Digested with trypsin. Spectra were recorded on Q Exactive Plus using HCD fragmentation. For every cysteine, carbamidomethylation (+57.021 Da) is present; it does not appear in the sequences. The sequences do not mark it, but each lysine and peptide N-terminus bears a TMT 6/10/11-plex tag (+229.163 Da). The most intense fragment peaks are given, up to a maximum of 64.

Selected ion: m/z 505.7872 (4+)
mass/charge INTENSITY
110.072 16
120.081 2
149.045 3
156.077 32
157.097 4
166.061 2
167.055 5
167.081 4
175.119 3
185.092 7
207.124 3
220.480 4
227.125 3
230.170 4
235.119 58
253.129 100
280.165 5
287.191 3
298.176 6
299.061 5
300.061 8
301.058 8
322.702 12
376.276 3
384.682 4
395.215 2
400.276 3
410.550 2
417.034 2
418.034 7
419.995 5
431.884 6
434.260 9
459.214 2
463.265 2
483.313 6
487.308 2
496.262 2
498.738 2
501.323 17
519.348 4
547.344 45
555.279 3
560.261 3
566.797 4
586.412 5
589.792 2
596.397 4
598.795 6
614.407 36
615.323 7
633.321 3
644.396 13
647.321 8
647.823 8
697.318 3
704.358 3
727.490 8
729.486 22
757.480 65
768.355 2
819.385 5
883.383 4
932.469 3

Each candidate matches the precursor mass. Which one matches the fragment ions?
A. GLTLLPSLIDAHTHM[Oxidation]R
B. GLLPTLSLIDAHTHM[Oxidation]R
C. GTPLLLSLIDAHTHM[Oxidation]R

A. b and y ions matched in the spectrum: 17 for A, 12 for B and 11 for C.

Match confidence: confident, 99%
Assigned peaks: Imm-H (110.072); y(1) (175.119); cleaved tag (230.170); internal LPS-H2O (280.165); b(1) (287.191); internal LPS (298.176); y(6)++ (384.682); y(3)-CH4SO (395.215); b(2) (400.276); y(11)+++ (431.884); y(3) (459.214); b(3)-H2O (483.313); y(4)-CH4SO (496.262); y(8)++ (498.738); b(3) (501.323); y(9)++ (555.279); y(4) (560.261); y(10)-CH4SO++ (566.797); a(4) (586.412); y(10)-H2O++ (589.792); b(4)-H2O (596.397); y(10)++ (598.795); b(4) (614.407); y(11)-CH4SO++ (615.323); y(5)-CH4SO (633.321); y(11)++ (647.321); y(11)++ iso1 (647.823); y(5) (697.318); y(6)-CH4SO (704.358); b(5) (727.490); y(6) (768.355); y(7)-CH4SO (819.385); y(7) (883.383); y(8)-CH4SO (932.469)